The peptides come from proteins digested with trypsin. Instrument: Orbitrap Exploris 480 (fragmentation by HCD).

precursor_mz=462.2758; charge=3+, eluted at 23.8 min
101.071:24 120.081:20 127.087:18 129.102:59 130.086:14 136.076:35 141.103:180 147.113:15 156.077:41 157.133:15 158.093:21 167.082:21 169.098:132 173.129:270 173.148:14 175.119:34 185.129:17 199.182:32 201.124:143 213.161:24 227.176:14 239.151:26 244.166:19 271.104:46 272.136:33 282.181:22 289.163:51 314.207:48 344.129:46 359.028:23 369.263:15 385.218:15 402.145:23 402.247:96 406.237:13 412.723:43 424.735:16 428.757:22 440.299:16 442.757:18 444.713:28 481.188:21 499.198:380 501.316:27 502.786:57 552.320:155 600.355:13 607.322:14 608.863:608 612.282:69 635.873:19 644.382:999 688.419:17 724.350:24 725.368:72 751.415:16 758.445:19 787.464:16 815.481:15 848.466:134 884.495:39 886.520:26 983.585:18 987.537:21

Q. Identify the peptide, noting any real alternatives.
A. PALVRPSYVLGGR
Certainty: 99%

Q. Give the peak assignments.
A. 644.382 y12 2+, 608.863 y11 2+, 141.103 a2, 552.320 y10 2+, 848.466 y8, 169.098 b2, 402.247 y4, 502.786 y9 2+, 289.163 y3, 884.495 b8, 136.076 imm. Y, 175.119 y1, 272.136 y3-NH3, 501.316 y5, 213.161 LV internal, 282.181 b3, 987.537 y9-NH3, 158.093 y1-NH3, 635.873 y12-NH3 2+, 442.757 b8 2+, 185.129 AL internal, 751.415 y7, 440.299 ALVR internal, 424.735 y8 2+, 157.133 AL-CO internal, 385.218 y4-NH3, 369.263 LVR internal, 600.355 y11-NH3 2+